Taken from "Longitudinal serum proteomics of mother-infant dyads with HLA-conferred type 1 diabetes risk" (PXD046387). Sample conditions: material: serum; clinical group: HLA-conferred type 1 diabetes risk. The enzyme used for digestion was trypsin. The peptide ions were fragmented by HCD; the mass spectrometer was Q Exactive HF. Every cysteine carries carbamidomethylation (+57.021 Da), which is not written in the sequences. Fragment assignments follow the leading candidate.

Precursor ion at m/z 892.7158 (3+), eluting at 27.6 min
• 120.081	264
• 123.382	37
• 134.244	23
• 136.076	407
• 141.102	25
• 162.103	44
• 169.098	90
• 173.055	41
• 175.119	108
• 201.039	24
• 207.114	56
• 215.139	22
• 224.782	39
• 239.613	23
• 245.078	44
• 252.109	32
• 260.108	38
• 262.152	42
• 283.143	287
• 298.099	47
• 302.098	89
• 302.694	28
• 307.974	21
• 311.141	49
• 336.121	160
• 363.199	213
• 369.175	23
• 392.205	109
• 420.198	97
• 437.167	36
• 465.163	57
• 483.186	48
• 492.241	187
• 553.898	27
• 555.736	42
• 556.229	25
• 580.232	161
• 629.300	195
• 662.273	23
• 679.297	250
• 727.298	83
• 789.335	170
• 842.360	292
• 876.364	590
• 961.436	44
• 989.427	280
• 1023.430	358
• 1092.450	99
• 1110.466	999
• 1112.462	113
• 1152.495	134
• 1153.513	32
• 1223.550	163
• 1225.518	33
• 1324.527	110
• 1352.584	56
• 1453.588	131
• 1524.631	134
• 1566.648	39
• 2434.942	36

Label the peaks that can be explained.
120.081 (imm(F)) | 136.076 (imm(Y)) | 141.102 (a2) | 169.098 (b2) | 173.055 (internal-GD) | 175.119 (y1) | 245.078 (internal-DE) | 252.109 (internal-NH) | 260.108 (internal-CV) | 262.152 (y2) | 283.143 (b3) | 298.099 (internal-HC) | 302.098 (internal-GDE) | 311.141 (internal-YF) | 336.121 (internal-YGD) | 363.199 (y3) | 392.205 (a4) | 420.198 (b4) | 465.163 (internal-YGDE) | 483.186 (internal-FYGD) | 492.241 (y4) | 555.736 (y9(2+)) | 580.232 (b5) | 629.300 (y5) | 662.273 (b6-NH3) | 679.297 (b6) | 727.298 (b12(2+)) | 789.335 (y6) | 842.360 (b7) | 876.364 (y7) | 961.436 (a8) | 989.427 (b8) | 1023.430 (y8) | 1092.450 (y9-H2O) | 1110.466 (y9) | 1152.495 (b9) | 1223.550 (y10) | 1324.527 (b11) | 1352.584 (y11) | 1453.588 (b12) | 1524.631 (y13) | 1566.648 (b13)

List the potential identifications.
{"PANHCVYFYGDEISFSCHETSR": 0.99}